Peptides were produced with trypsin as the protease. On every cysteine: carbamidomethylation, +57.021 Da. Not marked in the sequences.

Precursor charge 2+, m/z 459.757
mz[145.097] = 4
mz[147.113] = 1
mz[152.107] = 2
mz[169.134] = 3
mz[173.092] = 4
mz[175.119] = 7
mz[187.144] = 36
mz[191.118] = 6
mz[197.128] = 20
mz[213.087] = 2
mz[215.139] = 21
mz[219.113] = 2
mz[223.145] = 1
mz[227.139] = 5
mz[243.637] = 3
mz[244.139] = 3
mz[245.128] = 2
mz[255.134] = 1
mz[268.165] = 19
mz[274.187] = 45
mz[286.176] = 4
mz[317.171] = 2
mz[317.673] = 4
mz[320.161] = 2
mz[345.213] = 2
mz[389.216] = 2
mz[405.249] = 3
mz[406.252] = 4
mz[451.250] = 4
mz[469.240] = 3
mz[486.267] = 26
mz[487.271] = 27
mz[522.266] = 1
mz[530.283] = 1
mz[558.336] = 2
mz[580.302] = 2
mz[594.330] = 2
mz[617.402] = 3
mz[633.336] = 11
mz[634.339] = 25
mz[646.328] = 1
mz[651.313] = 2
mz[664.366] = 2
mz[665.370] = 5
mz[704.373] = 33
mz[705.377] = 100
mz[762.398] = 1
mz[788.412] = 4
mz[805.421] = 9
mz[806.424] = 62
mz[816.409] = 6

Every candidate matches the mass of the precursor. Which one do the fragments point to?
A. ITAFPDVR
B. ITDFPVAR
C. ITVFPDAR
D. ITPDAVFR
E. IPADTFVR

Final answer: A, ITAFPDVR. b and y ions matched to peaks: 11 for A, 4 for B, 5 for C, 4 for D and 3 for E.

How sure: firm
Ion assignments:
y(2) 274.19
a(2) 187.14
y(6) 704.37
y(4) 486.27
b(2) 215.14
b(2)-H2O 197.13
b(3)-H2O 268.17
y(5) 633.34
y(7) 805.42
y(1) 175.12
internal-AF-CO 191.12
internal-TA 173.09
internal-TA-CO 145.10
b(3) 286.18
y(4)-NH3 469.24
y(4)^2 243.64
y(5)^2 317.17
internal-TAF 320.16
internal-AF 219.11
y(3) 389.22
internal-FP 245.13
internal-PD 213.09